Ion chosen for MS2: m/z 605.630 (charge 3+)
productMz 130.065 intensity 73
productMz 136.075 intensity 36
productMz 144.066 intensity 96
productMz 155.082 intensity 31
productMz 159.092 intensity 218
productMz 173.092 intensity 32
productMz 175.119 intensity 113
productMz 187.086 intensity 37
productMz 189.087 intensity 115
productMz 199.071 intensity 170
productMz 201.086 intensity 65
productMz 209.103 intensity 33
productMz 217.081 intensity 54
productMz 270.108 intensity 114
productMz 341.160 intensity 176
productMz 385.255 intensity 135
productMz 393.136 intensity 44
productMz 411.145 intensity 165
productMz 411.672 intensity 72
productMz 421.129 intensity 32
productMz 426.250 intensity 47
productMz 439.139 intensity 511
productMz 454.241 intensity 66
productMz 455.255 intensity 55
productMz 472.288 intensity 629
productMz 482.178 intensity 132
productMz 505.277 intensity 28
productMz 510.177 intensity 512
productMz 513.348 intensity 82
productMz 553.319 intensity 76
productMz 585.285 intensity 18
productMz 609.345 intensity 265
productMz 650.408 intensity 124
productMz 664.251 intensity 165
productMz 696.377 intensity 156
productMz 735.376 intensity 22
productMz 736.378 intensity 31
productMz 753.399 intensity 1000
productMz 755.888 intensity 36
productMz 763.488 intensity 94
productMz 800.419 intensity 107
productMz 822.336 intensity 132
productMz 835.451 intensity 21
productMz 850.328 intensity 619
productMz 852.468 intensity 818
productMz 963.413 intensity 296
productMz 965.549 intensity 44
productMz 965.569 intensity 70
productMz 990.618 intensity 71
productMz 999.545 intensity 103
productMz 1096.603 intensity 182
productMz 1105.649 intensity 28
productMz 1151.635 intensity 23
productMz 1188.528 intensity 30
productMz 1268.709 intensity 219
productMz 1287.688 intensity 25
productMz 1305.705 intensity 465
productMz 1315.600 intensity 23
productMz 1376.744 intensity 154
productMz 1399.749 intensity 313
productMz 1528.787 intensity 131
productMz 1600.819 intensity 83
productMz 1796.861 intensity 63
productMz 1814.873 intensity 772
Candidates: {"C(pyrocam)GTHAPGWIVGSHPSLR": "moderate, 70%"}
Ions assigned: {"155.08": "internal PG", "159.09": "W immonium", "175.12": "y1", "209.10": "internal HA", "341.16": "internal PGW", "411.15": "a4", "421.13": "b4-H2O", "439.14": "b4", "454.24": "internal PGWI", "472.29": "y4", "482.18": "a5", "510.18": "b5", "609.35": "y5", "664.25": "b7", "696.38": "y6", "736.38": "y7-NH3", "753.40": "y7", "822.34": "a8", "850.33": "b8", "852.47": "y8", "963.41": "b9", "965.55": "y9", "1151.64": "y10", "1188.53": "b12-H2O", "1287.69": "y12-H2O", "1305.71": "y12", "1376.74": "y13", "1814.87": "prec"}

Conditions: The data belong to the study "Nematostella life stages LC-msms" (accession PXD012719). Biological source: Nematostella vectensis. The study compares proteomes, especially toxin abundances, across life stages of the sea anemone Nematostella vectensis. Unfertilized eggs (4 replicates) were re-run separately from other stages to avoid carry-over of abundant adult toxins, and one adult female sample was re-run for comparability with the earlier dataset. Cleavage enzyme: trypsin. Acquired on Q Exactive. Fragments with a clear isotope pattern were recalculated as singly charged ions.